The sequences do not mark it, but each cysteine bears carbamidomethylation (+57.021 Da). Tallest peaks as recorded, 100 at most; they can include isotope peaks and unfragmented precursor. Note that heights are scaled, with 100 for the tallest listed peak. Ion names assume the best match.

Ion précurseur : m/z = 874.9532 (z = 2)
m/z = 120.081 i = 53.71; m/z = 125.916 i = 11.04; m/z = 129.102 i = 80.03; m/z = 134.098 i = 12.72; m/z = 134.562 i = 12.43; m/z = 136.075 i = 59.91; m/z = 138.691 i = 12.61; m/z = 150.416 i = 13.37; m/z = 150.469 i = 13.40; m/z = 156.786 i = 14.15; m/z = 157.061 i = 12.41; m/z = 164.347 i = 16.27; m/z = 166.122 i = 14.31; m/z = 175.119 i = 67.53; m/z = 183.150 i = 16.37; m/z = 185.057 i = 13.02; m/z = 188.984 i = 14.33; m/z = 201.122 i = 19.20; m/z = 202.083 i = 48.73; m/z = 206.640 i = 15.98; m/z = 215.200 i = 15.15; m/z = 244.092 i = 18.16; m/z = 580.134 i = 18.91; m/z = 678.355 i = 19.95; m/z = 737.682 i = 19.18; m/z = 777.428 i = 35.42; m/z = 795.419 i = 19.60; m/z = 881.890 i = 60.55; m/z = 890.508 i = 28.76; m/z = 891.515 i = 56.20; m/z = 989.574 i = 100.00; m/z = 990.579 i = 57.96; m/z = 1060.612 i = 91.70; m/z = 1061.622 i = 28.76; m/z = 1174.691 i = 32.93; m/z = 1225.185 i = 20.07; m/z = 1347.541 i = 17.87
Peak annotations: imm F 120.081; y1 175.119; b2-NH3 185.057; b2 202.083; int(DQ) 244.092; y5 678.355; y6 777.428; y7 890.508; y8 989.574; y8 13C 990.579; y9 1060.612; y9 13C 1061.622
Proposed peptide: SNMDQLAVIVNFLER
Reliability: confident, 99%
Mods: none
Chemical formula: C76H125N21O24S
Calculated mass: 1747.8927 Da
Bonds covered: 7 of 14
Precursor neutral mass: 1747.892 Da
Order not shown by the fragments: S1-N2, M3-L6, N11-E14

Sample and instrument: Protein cleavage by trypsin. MS/MS acquired on Orbitrap Fusion.